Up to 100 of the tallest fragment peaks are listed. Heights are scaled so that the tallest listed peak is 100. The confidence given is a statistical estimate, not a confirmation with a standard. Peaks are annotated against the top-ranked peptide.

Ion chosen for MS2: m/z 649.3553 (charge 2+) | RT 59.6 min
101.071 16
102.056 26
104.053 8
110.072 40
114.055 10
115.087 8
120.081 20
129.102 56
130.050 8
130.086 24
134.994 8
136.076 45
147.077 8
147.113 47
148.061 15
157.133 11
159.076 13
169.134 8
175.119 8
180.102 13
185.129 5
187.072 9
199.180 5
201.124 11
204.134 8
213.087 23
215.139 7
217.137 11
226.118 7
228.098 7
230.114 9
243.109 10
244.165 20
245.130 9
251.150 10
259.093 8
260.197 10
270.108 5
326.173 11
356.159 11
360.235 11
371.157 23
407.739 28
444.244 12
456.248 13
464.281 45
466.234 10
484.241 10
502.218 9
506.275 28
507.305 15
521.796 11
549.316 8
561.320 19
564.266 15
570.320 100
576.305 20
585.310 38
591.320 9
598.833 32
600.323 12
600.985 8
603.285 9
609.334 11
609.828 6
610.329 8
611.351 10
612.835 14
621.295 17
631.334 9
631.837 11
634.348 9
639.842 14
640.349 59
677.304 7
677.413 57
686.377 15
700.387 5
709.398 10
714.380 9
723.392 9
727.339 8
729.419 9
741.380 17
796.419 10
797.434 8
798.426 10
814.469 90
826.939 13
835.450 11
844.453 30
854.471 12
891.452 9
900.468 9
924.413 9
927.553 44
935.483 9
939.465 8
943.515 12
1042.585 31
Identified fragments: 147.11 (y1) | 360.24 (y3) | 507.31 (y4) | 677.41 (y6) | 814.47 (y7) | 407.74 (y7^2) | 927.55 (y8) | 464.28 (y8^2) | 1042.59 (y9) | 521.80 (y9^2) | 570.32 (y10^2) | 598.83 (y11^2) | 159.08 (b2) | 371.16 (b4) | 484.24 (b5) | 621.30 (b6) | 576.31 (b11^2) | 129.10 (y1-H2O) | 130.09 (y1-NH3) | 466.23 (b5-H2O) | 603.29 (b6-H2O) | 456.25 (a5) | 640.35 (prec-H2O^2) | 213.09 (internal PN(deam)) | 251.15 (internal LH) | 270.11 (internal GPN(deam)) | 326.17 (internal PN(deam)L) | 110.07 (imm H) | 120.08 (imm F)
Top hit: TGPN(deam)LHGLFGRK (firm)
PTMs: deamidation on N4
Formula: C58H92N18O16
Calculated mass: 1296.6939 Da
Share of listed intensity explained: 51%
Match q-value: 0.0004
Residues the ladder does not order: G7-L8, G10-R11

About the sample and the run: Sample from Mus musculus. Sample details: strain: C57BL/10J; extract: SDS lysate, MED FASP LysC and trypsin digest. For digestion, trypsin was used. Run on Q Exactive HF, fragmented with HCD.